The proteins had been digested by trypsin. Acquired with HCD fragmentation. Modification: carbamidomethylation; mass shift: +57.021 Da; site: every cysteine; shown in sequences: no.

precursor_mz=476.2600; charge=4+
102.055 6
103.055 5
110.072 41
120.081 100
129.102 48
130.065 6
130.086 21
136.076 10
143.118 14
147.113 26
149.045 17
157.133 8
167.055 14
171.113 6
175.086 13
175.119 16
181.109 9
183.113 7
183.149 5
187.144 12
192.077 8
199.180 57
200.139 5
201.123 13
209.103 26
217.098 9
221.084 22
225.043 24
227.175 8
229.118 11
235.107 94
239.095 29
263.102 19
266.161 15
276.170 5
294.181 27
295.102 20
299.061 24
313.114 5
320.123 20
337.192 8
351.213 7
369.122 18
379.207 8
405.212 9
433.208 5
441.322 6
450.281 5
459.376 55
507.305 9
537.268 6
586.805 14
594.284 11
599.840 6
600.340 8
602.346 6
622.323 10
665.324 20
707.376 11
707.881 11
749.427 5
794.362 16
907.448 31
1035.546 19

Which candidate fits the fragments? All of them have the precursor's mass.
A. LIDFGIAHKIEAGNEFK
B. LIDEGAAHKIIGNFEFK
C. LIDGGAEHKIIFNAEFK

Candidate A.

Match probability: 99%
Ions assigned: 120.081 = imm(F), 199.180 = a2, 129.102 = y1-18, 110.072 = imm(H), 907.448 = y8, 294.181 = y2, 147.113 = y1, 130.086 = y1-17, 320.123 = int DFG, 665.324 = y6, 1035.546 = y9, 794.362 = y7, 586.805 = y10^2, 594.284 = y5, 707.881 = y13^2+i, 707.376 = y13^2, 622.323 = y11^2, 405.212 = y3-18, 227.175 = b2, 379.207 = int GIAH, 102.055 = imm(E), 537.268 = y4, 433.208 = int IDFG, 276.170 = y2-18, 450.281 = int IAHK